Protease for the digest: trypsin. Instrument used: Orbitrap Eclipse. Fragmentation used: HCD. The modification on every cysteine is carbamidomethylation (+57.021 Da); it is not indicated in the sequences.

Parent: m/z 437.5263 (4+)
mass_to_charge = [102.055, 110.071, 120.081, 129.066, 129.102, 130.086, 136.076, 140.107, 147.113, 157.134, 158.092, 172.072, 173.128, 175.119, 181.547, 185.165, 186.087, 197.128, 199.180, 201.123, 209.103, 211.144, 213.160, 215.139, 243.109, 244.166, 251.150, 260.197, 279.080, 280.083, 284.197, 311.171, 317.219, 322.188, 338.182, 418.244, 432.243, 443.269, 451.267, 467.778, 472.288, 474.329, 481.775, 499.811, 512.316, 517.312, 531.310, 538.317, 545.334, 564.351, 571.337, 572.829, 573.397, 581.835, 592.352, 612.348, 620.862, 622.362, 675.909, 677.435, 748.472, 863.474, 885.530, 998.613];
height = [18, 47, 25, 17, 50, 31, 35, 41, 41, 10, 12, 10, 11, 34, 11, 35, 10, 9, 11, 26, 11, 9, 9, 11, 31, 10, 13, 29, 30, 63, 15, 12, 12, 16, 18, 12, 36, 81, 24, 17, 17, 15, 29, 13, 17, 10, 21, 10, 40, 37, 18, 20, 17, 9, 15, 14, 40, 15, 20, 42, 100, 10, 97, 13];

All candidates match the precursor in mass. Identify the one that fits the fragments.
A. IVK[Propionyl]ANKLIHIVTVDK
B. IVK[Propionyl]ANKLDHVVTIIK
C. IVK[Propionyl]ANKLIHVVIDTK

Answer: B
The b and y ions that match come to 5 for A, 9 for B and 5 for C.

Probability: 85%
Other possibilities: IVKANK[Propionyl]LDHVVTIIK [5%]
What each peak is, assuming the first: y1 (147.113); y2 (260.197); y4 (474.329); y5 (573.397); y12(2+) (675.909); y13(3+) (512.316); y14(3+) (545.334); b2 (213.160); b9(2+) (538.317); y1-18 (129.102); y1-17 (130.086); b5-18 (564.351); a2 (185.165); Imm-H (110.071)